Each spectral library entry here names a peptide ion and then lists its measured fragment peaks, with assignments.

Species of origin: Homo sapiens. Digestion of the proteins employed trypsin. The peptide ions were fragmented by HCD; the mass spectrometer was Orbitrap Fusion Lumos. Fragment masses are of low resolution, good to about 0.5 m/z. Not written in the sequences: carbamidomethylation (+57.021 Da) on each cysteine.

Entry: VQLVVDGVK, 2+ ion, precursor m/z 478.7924
858.54 [4] <y8 isotope>
857.52 [9] <y8>
841.47 [9] <y8-NH3 isotope>
840.50 [20] <y8-NH3>
839.56 [2] <y8-H2O>
761.26 [3]
760.37 [8]
730.45 [43] <y7 isotope>
729.47 [100] <y7>
711.37 [3] <b7>
697.45 [6]
689.36 [4]
617.34 [13] <y6 isotope>
616.30 [40] <y6>
602.35 [4]
595.29 [2]
584.34 [9]
583.34 [4]
555.37 [3]
538.24 [3]
537.21 [2]
518.24 [9] <y5 isotope>
517.28 [30] <y5>
499.28 [2]
485.29 [3]
484.29 [10]
470.16 [5]
462.13 [3]
461.21 [4]
456.27 [3]
452.26 [2]
451.21 [3]
448.80 [2]
442.35 [3]
440.24 [3] <b4>
434.20 [2]
423.18 [3]
421.70 [2]
420.52 [20] <y8-H2O++>
419.18 [4] <y4 isotope>
418.19 [20] <y4>
401.12 [2]
400.16 [2]
385.05 [6]
372.16 [2]
371.11 [8]
368.66 [2]
366.20 [3]
365.11 [3]
350.14 [2]
343.16 [5]
342.13 [3]
341.19 [12] <b3>
339.20 [2]
325.11 [3]
324.21 [6] <b3-NH3>
323.20 [2]
322.14 [2]
312.20 [2]
308.92 [3]
304.21 [3]
303.22 [32] <y3>
296.28 [3]
288.21 [2]
272.09 [7]
270.23 [2]
268.18 [3]
267.19 [3]
261.07 [6]
253.15 [2]
246.14 [7] <y2>
244.09 [2]
242.16 [3]
240.09 [3]
233.14 [7]
229.13 [6]
228.13 [69] <b2>
226.15 [2]
225.20 [3]
214.14 [4]
213.15 [6]
212.14 [3]
211.12 [30] <b2-NH3>
200.08 [6] <a2>
199.10 [3]
197.19 [7]
194.10 [5]
185.13 [4]
183.09 [3]
175.02 [2]
171.18 [2]
169.17 [7]
167.03 [1]
147.10 [11] <y1>
136.15 [3]
130.11 [4]
129.13 [6] <y1-H2O>
120.10 [6]
117.10 [30]
110.10 [2]
ID confidence: firm